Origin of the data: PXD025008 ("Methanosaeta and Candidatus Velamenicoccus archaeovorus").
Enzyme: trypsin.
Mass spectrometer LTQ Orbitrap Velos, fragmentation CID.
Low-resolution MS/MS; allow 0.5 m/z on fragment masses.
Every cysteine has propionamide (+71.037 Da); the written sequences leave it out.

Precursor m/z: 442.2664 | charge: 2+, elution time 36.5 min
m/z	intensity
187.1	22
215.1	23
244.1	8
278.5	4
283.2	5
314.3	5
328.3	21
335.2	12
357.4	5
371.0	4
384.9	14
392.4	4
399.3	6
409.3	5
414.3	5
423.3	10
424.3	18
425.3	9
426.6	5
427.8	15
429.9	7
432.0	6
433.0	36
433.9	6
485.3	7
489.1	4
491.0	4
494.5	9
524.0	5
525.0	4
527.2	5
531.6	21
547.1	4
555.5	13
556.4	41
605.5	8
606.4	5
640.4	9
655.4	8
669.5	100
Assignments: 244.1 [y2], 357.4 [y3], 485.3 [y4], 556.4 [y5], 669.5 [y6], 335.2 [y6^2], 384.9 [y7^2], 215.1 [b2], 328.3 [b3], 399.3 [b4], 527.2 [b5], 640.4 [b6], 187.1 [a2], 433.0 [parent-H2O^2]
Possible sequences:
  DVIAQIPK [0.99]
Elemental formula: C40H70N10O12
Calculated mass: 882.5175 Da
Precursor error: +0.9 ppm
Bond coverage: 6 of 7
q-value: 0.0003
Neutral mass: 882.518 Da
Residues the ladder does not order: P7-K8